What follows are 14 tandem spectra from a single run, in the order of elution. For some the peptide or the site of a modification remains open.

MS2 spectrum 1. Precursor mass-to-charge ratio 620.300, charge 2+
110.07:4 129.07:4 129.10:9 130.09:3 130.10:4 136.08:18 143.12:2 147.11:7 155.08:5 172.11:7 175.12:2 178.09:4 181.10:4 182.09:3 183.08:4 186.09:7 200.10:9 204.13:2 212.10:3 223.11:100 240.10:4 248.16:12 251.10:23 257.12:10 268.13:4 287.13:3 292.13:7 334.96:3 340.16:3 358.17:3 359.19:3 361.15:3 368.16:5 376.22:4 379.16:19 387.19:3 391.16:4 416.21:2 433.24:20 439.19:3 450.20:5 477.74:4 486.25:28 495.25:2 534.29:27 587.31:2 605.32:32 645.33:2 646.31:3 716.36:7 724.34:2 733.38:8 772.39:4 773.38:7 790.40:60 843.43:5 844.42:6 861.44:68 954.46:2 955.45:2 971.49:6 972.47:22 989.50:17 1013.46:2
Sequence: SYQAGQATGQTK
ID confidence: 99%
Not ruled out: n/a
Monoisotopic mass: 1238.5891 Da
Matched intensity: 88%
Bond coverage: 10 of 11
Specificity: one end was not made by the enzyme
Matched peaks: 129.07 int AG, 129.10 y1-H2O, 130.09 y1-NH3, 136.08 immonium Y, 147.11 y1, 172.11 int QA-CO, 186.09 int GQ, 200.10 int QA, 223.11 a2, 248.16 y2, 251.10 b2, 257.12 int QAG, 287.13 int TGQ, 292.13 int YQ, 358.17 int GQAT, 359.19 y3-NH3, 361.15 b3-H2O, 376.22 y3, 379.16 b3, 387.19 y8-NH3 2+, 416.21 y4-NH3, 433.24 y4, 450.20 b4, 486.25 y10-H2O 2+, 495.25 y10 2+, 534.29 y5, 587.31 y6-H2O, 605.32 y6, 716.36 y7-NH3, 733.38 y7, 772.39 y8-H2O, 773.38 y8-NH3, 790.40 y8, 843.43 y9-H2O, 844.42 y9-NH3, 861.44 y9, 971.49 y10-H2O, 972.47 y10-NH3, 989.50 y10

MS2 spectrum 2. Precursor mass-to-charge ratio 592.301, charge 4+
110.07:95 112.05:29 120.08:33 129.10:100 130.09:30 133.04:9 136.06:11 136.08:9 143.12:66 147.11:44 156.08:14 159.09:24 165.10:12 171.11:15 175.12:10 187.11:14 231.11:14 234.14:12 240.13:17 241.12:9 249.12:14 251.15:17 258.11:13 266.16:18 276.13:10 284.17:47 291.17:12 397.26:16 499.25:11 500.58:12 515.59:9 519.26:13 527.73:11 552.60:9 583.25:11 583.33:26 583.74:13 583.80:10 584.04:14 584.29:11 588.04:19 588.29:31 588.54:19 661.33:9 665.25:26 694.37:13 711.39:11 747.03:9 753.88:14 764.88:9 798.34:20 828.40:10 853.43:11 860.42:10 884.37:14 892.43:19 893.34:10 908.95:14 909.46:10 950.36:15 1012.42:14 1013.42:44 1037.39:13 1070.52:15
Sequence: KEFQQAQHLK(cm)AC(cam)QQWLHK
ID confidence: 75%
Not ruled out: n/a
Matched peaks: 110.07 immonium H, 120.08 immonium F, 129.10 y1-H2O, 130.09 y1-NH3, 133.04 immonium C(cam), 147.11 y1, 159.09 immonium W, 240.13 b2-H2O, 241.12 b2-NH3, 251.15 int HL, 266.16 y2-H2O, 276.13 int FQ, 284.17 y2, 397.26 y3, 499.25 b8 2+, 552.60 b13 3+, 583.33 y4, 588.04 precursor-NH3 4+, 588.29 precursor-NH3 4+ isotope, 588.54 precursor-NH3 4+ 2nd isotope, 661.33 b5, 694.37 y5-NH3, 711.39 y5, 753.88 y11 2+, 828.40 b13 2+, 853.43 y13 2+, 860.42 b7, 892.43 b14 2+, 908.95 y14-NH3 2+, 1070.52 y8

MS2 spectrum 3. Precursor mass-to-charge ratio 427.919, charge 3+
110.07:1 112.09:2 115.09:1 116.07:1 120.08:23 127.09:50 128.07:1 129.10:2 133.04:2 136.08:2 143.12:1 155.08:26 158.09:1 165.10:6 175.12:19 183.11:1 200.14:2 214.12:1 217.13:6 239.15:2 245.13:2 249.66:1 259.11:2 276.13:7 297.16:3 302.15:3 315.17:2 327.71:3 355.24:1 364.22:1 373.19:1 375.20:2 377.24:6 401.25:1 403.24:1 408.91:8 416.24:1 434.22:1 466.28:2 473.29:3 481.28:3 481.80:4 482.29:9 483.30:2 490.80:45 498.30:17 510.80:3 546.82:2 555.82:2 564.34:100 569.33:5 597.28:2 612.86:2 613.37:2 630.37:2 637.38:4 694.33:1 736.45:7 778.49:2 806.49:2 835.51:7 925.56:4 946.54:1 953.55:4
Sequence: GPFQVVRPP(ox)LR
ID confidence: 70%
Not ruled out: n/a
Matched peaks: 112.09 immonium R-NH3, 120.08 immonium F, 127.09 a2, 155.08 b2, 158.09 y1-NH3, 175.12 y1, 217.13 int PF-CO, 245.13 int PF, 249.66 y4 2+, 276.13 int FQ, 302.15 b3, 327.71 y5 2+, 355.24 int VVR, 373.19 int PFQ, 375.20 int FQV, 377.24 y6 2+, 401.25 y3, 408.91 y10 3+, 466.28 int VRPP(ox), 481.28 y4-NH3, 482.29 y8-NH3 2+, 483.30 int QVVR, 490.80 y8 2+, 498.30 y4, 555.82 y9-NH3 2+, 564.34 y9 2+, 612.86 y10 2+, 613.37 y10 2+ isotope, 637.38 y5-NH3, 736.45 y6-NH3, 835.51 y7-NH3

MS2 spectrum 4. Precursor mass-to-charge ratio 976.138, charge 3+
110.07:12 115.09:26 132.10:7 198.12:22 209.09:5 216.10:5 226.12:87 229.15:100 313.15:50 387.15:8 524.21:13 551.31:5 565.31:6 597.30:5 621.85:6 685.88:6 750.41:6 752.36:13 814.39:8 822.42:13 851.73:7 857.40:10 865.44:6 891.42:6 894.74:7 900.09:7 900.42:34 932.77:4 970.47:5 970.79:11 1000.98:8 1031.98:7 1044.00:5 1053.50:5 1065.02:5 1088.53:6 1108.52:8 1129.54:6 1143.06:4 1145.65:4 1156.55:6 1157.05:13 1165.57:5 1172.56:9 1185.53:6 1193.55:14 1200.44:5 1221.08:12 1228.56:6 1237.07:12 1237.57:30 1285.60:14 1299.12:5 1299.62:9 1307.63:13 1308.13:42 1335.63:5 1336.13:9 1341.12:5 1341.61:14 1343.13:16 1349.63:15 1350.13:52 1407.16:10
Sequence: PQSPQQRPPLLQQC(cam)C(cam)NELHQEEPL
ID confidence: 99%
Not ruled out: n/a
Monoisotopic mass: 2925.3862 Da
Matched intensity: 50%
Bond coverage: 12 of 23
Specificity: one end was not made by the enzyme
Matched peaks: 110.07 immonium H, 132.10 y1, 198.12 a2, 209.09 b2-NH3, 216.10 int QS, 226.12 b2, 229.15 y2, 313.15 b3, 387.15 int QEE, 524.21 int HQEE, 565.31 b10 2+, 621.85 b11 2+, 685.88 b12 2+, 752.36 y6, 822.42 b7, 865.44 y7, 970.47 precursor-NH3 3+, 970.79 precursor-NH3 3+ isotope, 1108.52 y9, 1156.55 b19 2+, 1157.05 b19 2+ isotope, 1299.12 y21-NH3 2+, 1299.62 y21-NH3 2+ isotope, 1307.63 y21 2+, 1349.63 b22 2+

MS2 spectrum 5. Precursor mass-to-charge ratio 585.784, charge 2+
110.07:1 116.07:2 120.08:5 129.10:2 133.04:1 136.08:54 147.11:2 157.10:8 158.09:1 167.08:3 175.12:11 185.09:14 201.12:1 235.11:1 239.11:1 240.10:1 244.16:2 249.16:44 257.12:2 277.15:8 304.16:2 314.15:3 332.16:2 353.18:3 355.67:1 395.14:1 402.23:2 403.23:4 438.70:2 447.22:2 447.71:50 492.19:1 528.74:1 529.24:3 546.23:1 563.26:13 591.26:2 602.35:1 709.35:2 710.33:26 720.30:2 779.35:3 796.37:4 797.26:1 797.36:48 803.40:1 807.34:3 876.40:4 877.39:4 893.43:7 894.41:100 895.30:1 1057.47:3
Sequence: IYPSFC(cam)VQ(deam)R
ID confidence: 99%
Not ruled out: n/a
Monoisotopic mass: 1169.5539 Da
Matched intensity: 91%
Bond coverage: 8 of 8
Matched peaks: 120.08 immonium F, 133.04 immonium C(cam), 136.08 immonium Y, 157.10 int PS-CO, 158.09 y1-NH3, 167.08 int PS-H2O, 175.12 y1, 185.09 int PS, 235.11 int SF, 249.16 a2, 277.15 b2, 304.16 y2, 314.15 int PSF-H2O, 332.16 int PSF, 355.67 y5 2+, 395.14 int SFC(cam), 403.23 y3, 438.70 y7-H2O 2+, 447.71 y7 2+, 492.19 int PSFC(cam), 529.24 y8 2+, 546.23 y4-NH3, 563.26 y4, 591.26 int PSFC(cam)V, 710.33 y5, 720.30 int PSFC(cam)VQ(deam), 779.35 y6-H2O, 797.36 y6, 876.40 y7-H2O, 877.39 y7-NH3, 894.41 y7, 1057.47 y8

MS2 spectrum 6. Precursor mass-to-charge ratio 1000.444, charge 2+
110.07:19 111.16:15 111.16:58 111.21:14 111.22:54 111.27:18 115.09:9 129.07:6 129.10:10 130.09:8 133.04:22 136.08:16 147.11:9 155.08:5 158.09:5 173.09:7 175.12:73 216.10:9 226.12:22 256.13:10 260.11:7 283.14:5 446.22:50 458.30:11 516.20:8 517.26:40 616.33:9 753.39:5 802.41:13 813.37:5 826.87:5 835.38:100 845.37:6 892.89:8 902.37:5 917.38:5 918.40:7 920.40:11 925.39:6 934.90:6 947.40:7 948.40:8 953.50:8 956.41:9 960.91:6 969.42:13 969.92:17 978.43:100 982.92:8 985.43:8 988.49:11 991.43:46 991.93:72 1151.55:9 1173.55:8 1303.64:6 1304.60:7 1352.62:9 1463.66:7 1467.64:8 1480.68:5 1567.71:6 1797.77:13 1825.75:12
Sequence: unidentified

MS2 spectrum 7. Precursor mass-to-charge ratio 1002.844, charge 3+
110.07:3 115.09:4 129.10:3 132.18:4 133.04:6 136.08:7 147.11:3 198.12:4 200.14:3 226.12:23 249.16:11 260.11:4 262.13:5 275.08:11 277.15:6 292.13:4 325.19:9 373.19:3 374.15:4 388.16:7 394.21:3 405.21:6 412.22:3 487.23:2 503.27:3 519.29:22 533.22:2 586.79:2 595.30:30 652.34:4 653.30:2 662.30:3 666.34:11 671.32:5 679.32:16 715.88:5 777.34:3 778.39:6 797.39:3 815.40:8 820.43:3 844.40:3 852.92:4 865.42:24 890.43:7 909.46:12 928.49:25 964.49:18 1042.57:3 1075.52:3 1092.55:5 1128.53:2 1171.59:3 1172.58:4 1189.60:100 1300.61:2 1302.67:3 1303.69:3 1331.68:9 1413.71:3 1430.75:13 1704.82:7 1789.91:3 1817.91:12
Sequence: unknown

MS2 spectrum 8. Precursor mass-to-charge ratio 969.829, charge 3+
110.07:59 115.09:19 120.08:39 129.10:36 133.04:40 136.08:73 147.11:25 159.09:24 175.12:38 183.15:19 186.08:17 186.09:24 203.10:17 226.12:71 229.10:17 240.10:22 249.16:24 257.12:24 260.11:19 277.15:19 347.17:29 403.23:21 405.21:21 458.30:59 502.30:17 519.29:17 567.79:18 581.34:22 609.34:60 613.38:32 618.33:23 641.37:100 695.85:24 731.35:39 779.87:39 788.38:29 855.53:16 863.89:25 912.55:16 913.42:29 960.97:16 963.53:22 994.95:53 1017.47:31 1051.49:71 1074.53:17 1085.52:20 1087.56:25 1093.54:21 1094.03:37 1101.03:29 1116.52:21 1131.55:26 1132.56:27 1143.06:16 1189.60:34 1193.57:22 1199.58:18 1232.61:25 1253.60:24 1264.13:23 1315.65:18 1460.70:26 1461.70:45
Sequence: KTTQALVIGIYEEPMTGGQC(cam)NLVVER with an M+1 precursor
ID confidence: 90%
Not ruled out: n/a
Monoisotopic mass: 2905.4678 Da
Matched intensity: 22%
Bond coverage: 10 of 25
Matched peaks: 133.04 immonium C(cam), 136.08 immonium Y, 175.12 y1, 403.23 y3, 502.30 y4, 855.53 b8, 912.55 b9, 1017.47 y18-H2O 2+, 1074.53 y9, 1131.55 y10, 1132.56 y20 2+, 1232.61 y11, 1460.70 y13, 1461.70 y13 isotope

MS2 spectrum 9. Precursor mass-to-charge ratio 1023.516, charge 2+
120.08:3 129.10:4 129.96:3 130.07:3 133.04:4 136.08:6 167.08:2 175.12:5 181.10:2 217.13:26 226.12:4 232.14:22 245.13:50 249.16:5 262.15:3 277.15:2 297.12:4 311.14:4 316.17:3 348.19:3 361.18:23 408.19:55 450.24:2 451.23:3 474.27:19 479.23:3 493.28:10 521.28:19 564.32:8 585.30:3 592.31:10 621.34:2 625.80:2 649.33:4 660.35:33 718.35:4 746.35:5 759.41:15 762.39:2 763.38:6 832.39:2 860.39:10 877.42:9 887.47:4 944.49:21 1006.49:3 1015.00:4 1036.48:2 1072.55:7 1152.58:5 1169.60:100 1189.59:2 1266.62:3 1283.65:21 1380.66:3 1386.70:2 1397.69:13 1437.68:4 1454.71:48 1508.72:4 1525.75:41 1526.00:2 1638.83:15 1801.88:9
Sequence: PFYLAGNNPQGQVWIEGR
ID confidence: 99%
Not ruled out: n/a
Monoisotopic mass: 2045.0119 Da
Matched intensity: 92%
Bond coverage: 16 of 17
Matched peaks: 120.08 immonium F, 136.08 immonium Y, 175.12 y1, 217.13 a2, 226.12 int PQ, 232.14 y2, 245.13 b2, 249.16 int YL-CO, 277.15 int YL, 311.14 int FY, 348.19 int YLA, 361.18 y3, 408.19 b3, 474.27 y4, 493.28 a4, 521.28 b4, 564.32 a5, 585.30 y10 2+, 592.31 b5, 621.34 a6, 649.33 b6, 660.35 y5, 746.35 b7-NH3, 759.41 y6, 763.38 b7, 860.39 b8-NH3, 877.42 b8, 887.47 y7, 944.49 y8, 1015.00 precursor-NH3 2+, 1072.55 y9, 1152.58 y10-NH3, 1169.60 y10, 1266.62 y11-NH3, 1283.65 y11, 1380.66 y12-NH3, 1397.69 y12, 1437.68 y13-NH3, 1454.71 y13, 1508.72 y14-NH3, 1525.75 y14, 1638.83 y15, 1801.88 y16

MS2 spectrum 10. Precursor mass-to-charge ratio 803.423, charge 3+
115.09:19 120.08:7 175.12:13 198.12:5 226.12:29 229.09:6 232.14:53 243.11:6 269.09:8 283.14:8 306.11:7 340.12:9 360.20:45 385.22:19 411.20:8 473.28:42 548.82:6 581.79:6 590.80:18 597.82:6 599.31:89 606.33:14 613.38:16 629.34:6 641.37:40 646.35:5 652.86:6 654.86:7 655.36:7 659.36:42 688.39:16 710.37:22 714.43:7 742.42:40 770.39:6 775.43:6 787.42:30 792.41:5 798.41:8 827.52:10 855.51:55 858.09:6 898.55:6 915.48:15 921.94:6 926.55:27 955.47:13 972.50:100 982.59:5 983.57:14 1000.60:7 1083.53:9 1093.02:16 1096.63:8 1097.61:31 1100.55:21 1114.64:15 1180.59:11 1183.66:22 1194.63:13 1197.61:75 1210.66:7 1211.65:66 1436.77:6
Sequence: N(deam)LRPFLLAGNNPQGQQWLQGR
ID confidence: 90%
Not ruled out: n/a
Monoisotopic mass: 2407.2509 Da
Matched intensity: 82%
Bond coverage: 17 of 20
Matched peaks: 120.08 immonium F, 175.12 y1, 198.12 int PQ-CO, 226.12 int PQ, 229.09 int NN, 232.14 y2, 243.11 int AGN, 283.14 int PQG, 360.20 y3, 385.22 b3, 411.20 int PQGQ, 473.28 y4, 590.80 y10-NH3 2+, 597.82 b11-NH3 2+, 599.31 y10 2+, 606.33 b11 2+, 629.34 b5, 646.35 b12-NH3 2+, 654.86 b12 2+, 655.36 b12 2+ isotope, 659.36 y5, 710.37 b13-NH3 2+, 714.43 a6, 742.42 b6, 770.39 y6-NH3, 787.42 y6, 827.52 a7, 855.51 b7, 898.55 a8, 915.48 y7, 926.55 b8, 955.47 y8-NH3, 972.50 y8, 983.57 b9, 1083.53 y9-NH3, 1097.61 b10, 1100.55 y9, 1180.59 y10-NH3, 1183.66 a11, 1194.63 b11-NH3, 1197.61 y10, 1211.65 b11, 1436.77 b13

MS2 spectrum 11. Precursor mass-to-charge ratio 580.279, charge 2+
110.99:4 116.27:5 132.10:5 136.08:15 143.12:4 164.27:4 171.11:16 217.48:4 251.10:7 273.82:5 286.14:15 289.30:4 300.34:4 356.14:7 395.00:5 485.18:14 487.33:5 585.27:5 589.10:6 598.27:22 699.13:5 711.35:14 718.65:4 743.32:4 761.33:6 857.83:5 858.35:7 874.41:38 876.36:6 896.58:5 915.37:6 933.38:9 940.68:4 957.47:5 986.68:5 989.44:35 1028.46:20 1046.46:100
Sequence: LGDYLIESDL, carrying a sodium ion in place of a proton (+21.982 Da) at an undetermined site
ID confidence: 90%
Not ruled out: n/a
Matched peaks: 132.10 y1, 136.08 immonium Y, 143.12 a2, 171.11 b2, 251.10 y2-H2O, 286.14 b3, 356.14 y3, 485.18 y4, 598.27 y5, 711.35 y6, 874.41 y7, 989.44 y8, 1028.46 b9, 1046.46 y9

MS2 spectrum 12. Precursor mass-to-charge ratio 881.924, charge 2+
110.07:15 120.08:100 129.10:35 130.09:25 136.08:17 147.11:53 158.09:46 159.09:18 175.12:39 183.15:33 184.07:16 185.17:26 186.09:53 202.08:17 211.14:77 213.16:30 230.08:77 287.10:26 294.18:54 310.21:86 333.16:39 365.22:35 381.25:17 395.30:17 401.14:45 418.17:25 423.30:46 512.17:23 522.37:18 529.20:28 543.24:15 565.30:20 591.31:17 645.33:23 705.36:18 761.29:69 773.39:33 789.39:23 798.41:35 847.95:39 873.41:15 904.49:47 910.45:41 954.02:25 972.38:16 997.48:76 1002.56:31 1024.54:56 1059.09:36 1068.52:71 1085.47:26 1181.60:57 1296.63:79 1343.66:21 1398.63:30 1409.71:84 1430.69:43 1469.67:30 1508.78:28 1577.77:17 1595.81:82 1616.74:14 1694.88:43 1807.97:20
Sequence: NAFSGFDPNIIAEAFK and a sodium ion in place of a proton (+21.982 Da), position not fixed by the fragments
ID confidence: 90%
Not ruled out: n/a
Matched peaks: 120.08 immonium F, 129.10 y1-H2O, 130.09 y1-NH3, 147.11 y1, 158.09 a2, 186.09 b2, 294.18 y2, 333.16 b3, 365.22 y3, 565.30 y5, 761.29 b7, 789.39 y14 2+, 873.41 precursor-NH3 2+, 972.38 b9, 1002.56 y9, 1085.47 b10, 1343.66 y12, 1398.63 b13, 1430.69 y13, 1469.67 b14, 1577.77 y14, 1616.74 b15

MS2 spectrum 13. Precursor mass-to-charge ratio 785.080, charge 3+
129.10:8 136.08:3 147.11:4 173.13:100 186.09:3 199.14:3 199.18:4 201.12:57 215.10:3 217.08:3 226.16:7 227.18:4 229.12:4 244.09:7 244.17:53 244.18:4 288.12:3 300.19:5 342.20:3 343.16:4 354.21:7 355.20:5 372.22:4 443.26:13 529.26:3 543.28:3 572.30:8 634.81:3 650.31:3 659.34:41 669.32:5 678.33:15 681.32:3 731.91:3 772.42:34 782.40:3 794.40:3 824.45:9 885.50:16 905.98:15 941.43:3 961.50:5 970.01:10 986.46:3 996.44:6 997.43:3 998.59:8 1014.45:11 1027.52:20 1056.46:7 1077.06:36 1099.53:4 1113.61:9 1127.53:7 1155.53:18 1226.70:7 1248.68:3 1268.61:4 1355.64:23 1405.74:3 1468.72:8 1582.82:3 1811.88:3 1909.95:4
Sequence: no reliable match

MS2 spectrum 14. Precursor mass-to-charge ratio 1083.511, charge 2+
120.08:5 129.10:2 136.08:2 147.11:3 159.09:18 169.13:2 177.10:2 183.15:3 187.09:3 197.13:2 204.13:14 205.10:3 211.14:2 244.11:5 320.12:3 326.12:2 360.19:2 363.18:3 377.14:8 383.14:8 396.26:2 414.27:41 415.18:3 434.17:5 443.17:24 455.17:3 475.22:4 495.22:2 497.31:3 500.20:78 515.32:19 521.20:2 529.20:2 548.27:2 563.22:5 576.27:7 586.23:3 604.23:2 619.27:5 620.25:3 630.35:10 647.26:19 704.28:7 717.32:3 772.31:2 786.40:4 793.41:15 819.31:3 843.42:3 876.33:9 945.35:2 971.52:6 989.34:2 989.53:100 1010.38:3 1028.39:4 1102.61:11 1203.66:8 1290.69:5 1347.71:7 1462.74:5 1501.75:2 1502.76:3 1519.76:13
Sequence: C(pyrocam)IWGFGDGSTIPVYDTPIGK
ID confidence: 75%
Not ruled out: n/a
Matched peaks: 120.08 immonium F, 129.10 y1-H2O, 136.08 immonium Y, 147.11 y1, 159.09 immonium W, 169.13 int PV-CO, 177.10 int GF-CO, 183.15 int IP-CO, 197.13 int PV, 204.13 y2, 205.10 int GF, 211.14 int IP, 244.11 int WG, 320.12 int FGD, 360.19 int PVY, 377.14 int GFGD, 396.26 y4-H2O, 414.27 y4, 415.18 a3, 443.17 b3, 475.22 int PVYD, 497.31 y5-H2O, 500.20 b4, 515.32 y5, 576.27 int PVYDT, 619.27 a5, 630.35 y6, 647.26 b5, 704.28 b6, 793.41 y7, 819.31 b7, 876.33 b8, 945.35 b9-H2O, 971.52 y9-H2O, 989.53 y9, 1102.61 y10, 1203.66 y11, 1290.69 y12, 1347.71 y13, 1462.74 y14, 1501.75 y15-H2O, 1502.76 y15-H2O isotope, 1519.76 y15

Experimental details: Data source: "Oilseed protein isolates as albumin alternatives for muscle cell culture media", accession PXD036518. The sample: organism: Brassica napus; material: rapeseed protein isolate; extract: alkaline extraction, acid precipitation, soluble at pH 7.2, ultrafiltration 3 kDa. Protein digestion was performed with trypsin. Peptides were fragmented with HCD and the spectra were recorded on Orbitrap Exploris 480.